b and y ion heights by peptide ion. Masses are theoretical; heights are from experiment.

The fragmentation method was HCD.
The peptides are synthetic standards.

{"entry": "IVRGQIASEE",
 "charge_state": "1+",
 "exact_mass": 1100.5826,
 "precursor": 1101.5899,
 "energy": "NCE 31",
 "mz_array": [213.160, 369.261, 426.282, 554.341, 889.437, 954.537],
 "intensity_array": [21, 82, 38, 19, 27, 100],
 "annotation": ["b2", "b3", "b4", "b5", "y8", "b9"]}

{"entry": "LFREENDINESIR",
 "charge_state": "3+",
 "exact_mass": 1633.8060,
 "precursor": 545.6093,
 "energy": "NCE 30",
 "mz_array": [175.119, 261.160, 288.203, 309.664, 375.235, 395.198, 417.261, 452.712, 504.278, 545.262, 546.303, 618.321, 675.346, 687.834, 731.405, 761.368, 789.389, 846.432, 904.416, 1017.500],
 "intensity_array": [7, 2, 3, 2, 17, 3, 2, 21, 20, 4, 2, 100, 6, 5, 8, 8, 7, 3, 81, 6],
 "annotation": ["y1", "b2", "y2", "y5++", "y3", "b6++", "b3", "b7++", "y4", "y9++", "b4", "y5", "b5", "y11++", "y6", "y12++", "b6", "y7", "b7", "b8"]}

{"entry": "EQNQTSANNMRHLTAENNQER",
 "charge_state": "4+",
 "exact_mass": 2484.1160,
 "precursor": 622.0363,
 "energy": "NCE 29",
 "mz_array": [175.119, 258.108, 273.635, 304.162, 432.220, 537.762, 538.258, 546.263, 576.273, 599.952, 601.258, 606.292, 609.280, 628.963, 660.306, 662.645, 684.342, 705.331, 706.310, 743.346, 749.863, 762.852, 786.032, 789.349, 806.884, 860.386, 863.906, 899.424, 913.416, 942.940, 961.433, 993.464, 1057.493, 1074.517],
 "intensity_array": [10, 14, 3, 13, 15, 2, 4, 22, 5, 13, 3, 3, 17, 50, 34, 100, 7, 19, 9, 60, 8, 2, 2, 22, 14, 35, 18, 22, 2, 31, 38, 43, 2, 6],
 "annotation": ["y1", "b2", "y4++", "y2", "y3", "y9++", "y13+++", "y4", "y14+++", "y15+++", "b5", "y10++", "b16+++", "y16+++", "y5", "y17+++", "y11++", "y18+++", "b12++", "y19+++", "y12++", "b13++", "y20+++", "y6", "y13++", "y7", "y14++", "y15++", "b16++", "y16++", "y8", "y17++", "y18++", "y9"]}

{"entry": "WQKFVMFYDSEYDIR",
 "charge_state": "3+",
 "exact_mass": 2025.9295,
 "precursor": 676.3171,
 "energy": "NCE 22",
 "mz_array": [175.119, 288.203, 315.145, 403.230, 484.247, 530.733, 565.778, 566.293, 604.267, 623.292, 666.808, 689.377, 695.336, 731.329, 782.368, 820.417, 856.903, 897.395, 967.486, 1060.458, 1207.527],
 "intensity_array": [9, 29, 9, 9, 9, 23, 11, 69, 9, 43, 42, 22, 29, 20, 70, 24, 24, 100, 39, 48, 16],
 "annotation": ["y1", "y2", "b2", "y3", "b7++", "y8++", "b8++", "y4", "y9++", "b9++", "b10++", "b5", "y5", "b11++", "y6", "b6", "y13++", "y7", "b7", "y8", "y9"]}

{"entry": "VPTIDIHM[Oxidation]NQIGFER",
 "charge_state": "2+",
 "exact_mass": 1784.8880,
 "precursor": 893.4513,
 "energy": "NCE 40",
 "mz_array": [175.119, 197.128, 298.176, 304.162, 411.260, 451.230, 508.251, 526.287, 574.269, 621.336, 630.811, 639.371, 744.867, 749.394, 776.430, 863.437, 1010.472, 1147.531, 1260.615, 1375.642],
 "intensity_array": [76, 75, 58, 16, 4, 13, 73, 56, 16, 38, 2, 9, 4, 29, 13, 100, 18, 15, 4, 5],
 "annotation": ["y1", "b2", "b3", "y2", "b4", "y3", "y4", "b5", "y9++", "y5", "y10++", "b6", "y12++", "y6", "b7", "y7", "y8", "y9", "y10", "y11"]}

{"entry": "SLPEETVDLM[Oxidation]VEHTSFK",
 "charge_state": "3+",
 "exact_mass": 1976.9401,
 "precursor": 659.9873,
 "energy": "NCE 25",
 "mz_array": [201.123, 554.279, 619.320, 661.326, 711.850, 748.362, 776.372, 840.893, 847.431, 889.419],
 "intensity_array": [24, 6, 6, 3, 9, 3, 18, 12, 6, 100],
 "annotation": ["b2", "y9++", "y5", "y11++", "y12++", "y6", "y13++", "y14++", "y7", "y15++"]}

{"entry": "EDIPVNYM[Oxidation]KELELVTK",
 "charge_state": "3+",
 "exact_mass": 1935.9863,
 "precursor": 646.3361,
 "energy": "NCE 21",
 "mz_array": [245.077, 358.161, 480.292, 589.356, 635.342, 692.363, 702.440, 741.897, 790.424, 846.966, 904.479],
 "intensity_array": [10, 7, 1, 2, 4, 11, 1, 5, 100, 7, 2],
 "annotation": ["b2", "b3", "y8++", "y5", "y10++", "y11++", "y6", "y12++", "y13++", "y14++", "y15++"]}